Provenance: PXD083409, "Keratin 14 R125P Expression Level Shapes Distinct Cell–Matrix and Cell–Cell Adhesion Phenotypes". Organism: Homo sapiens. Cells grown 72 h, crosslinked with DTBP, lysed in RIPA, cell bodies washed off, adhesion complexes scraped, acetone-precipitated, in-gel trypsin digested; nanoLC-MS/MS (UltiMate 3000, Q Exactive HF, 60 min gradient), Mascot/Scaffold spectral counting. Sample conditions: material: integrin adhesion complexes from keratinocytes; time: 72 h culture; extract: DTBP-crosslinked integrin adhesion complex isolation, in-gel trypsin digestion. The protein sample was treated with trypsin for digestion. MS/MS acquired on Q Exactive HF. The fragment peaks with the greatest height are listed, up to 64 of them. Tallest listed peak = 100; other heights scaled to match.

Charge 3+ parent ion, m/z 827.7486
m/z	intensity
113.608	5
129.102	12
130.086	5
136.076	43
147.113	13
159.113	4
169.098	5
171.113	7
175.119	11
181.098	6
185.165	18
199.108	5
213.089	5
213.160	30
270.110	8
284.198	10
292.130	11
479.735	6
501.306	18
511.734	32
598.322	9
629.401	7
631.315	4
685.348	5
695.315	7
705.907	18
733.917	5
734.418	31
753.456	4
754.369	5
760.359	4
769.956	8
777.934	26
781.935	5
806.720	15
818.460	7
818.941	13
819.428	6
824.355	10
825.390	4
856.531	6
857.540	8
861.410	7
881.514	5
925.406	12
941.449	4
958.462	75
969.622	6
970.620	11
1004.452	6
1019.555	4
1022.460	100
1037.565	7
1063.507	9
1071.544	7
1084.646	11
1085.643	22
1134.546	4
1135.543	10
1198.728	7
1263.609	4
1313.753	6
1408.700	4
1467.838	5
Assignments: 136.076 = immonium Y, 175.119 = y1, 185.165 = a2, 213.160 = b2, 284.198 = b3, 479.735 = y9-CH4SO^2, 511.734 = y9^2, 598.322 = PASTLQ internal, 631.315 = y6-CH4SO, 695.315 = y6, 753.456 = b8, 760.359 = y7-CH4SO, 824.355 = y7, 861.410 = y8-CH4SO, 881.514 = b9, 925.406 = y8, 958.462 = y9-CH4SO, 1004.452 = y9-H2O, 1022.460 = y9, 1037.565 = b11-H2O, 1071.544 = y10-CH4SO, 1135.543 = y10, 1263.609 = y11
Best hit: VLAPASTLQSSYQIPTENSM[Oxidation]TAR (prob. 99%)
Modifications: oxidation on M20; Calculated mass: 2480.2217 Da; Precursor error: +0.9 ppm; Matched intensity: 53%; Bond coverage: 11 of 22; Protein match: Desmoglein-2 (DSG2, Q14126); Residues: 1050-1072